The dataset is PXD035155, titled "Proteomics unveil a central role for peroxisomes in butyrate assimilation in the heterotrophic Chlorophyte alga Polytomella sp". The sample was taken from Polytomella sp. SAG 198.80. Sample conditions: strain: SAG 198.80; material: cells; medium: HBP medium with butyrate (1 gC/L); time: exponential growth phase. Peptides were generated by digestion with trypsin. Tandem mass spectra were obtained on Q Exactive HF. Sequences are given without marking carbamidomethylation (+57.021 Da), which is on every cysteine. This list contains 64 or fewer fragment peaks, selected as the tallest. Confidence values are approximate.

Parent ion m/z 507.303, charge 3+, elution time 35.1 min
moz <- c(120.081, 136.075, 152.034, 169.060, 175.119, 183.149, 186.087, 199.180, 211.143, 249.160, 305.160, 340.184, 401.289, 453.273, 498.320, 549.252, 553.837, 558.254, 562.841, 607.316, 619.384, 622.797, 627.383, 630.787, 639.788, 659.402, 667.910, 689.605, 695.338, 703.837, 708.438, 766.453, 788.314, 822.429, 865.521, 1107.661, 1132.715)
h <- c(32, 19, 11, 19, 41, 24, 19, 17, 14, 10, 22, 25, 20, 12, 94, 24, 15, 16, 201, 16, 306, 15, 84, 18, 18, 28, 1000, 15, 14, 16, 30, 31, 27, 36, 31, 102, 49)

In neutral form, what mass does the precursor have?
1518.887 Da, the result of (m/z minus 1.00728) times 3.

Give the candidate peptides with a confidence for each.
GQPLELVRPELLR
Chance of being right: 0.99

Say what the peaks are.
- 175.12: y1
- 401.29: y3
- 627.38: y5
- 498.32: y8++
- 562.84: y9++
- 619.38: y10++
- 667.91: y11++
- 186.09: b2
- 766.45: y6-NH3
- 865.52: y7-NH3
- 553.84: y9-H2O++
- 659.40: y11-NH3++
- 169.06: b2-NH3
- 183.15: int. PL-CO
- 211.14: int. PL
- 340.18: int. PLE
- 453.27: int. PLEL
- 708.44: int. PLELVR